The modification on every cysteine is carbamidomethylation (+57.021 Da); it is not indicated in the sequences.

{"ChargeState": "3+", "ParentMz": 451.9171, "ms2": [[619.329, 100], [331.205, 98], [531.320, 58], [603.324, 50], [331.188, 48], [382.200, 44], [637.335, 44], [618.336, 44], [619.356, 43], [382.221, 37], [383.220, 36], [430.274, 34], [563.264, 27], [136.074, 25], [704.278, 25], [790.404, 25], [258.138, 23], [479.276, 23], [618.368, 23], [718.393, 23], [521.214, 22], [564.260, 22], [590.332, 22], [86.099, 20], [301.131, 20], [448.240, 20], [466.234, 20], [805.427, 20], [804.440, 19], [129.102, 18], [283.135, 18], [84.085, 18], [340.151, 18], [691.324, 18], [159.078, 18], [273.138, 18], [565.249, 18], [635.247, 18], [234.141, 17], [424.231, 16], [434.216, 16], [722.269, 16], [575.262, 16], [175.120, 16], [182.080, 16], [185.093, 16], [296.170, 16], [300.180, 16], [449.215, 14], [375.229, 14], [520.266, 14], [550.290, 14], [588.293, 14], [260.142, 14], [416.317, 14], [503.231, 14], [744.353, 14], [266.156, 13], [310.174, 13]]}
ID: VPANPASVSTVPSK
Confidence: 90%
Elemental formula: C59H100N16O20
Calculated monoisotopic mass: 1352.7300 Da
Precursor mass error: -0.4 ppm
Share of listed intensity explained: 34%
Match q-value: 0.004
From protein: Mitochondrial antiviral-signaling protein (MAVS, Q7Z434)
Taxon: Homo sapiens
Peak assignments: [(234.141, "y2"), (331.188, "y3"), (430.274, "y4"), (531.320, "y5"), (266.156, "y5++"), (618.336, "y6"), (804.440, "y8"), (382.200, "b4"), (550.290, "b6"), (637.335, "b7"), (129.102, "y1-H2O"), (619.329, "b7-H2O"), (718.393, "b8-H2O"), (805.427, "b9-H2O"), (283.135, "int PAN")]

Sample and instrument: The sample analysed here came from Homo sapiens. Protease: trypsin. Source instrument: TripleTOF 5600.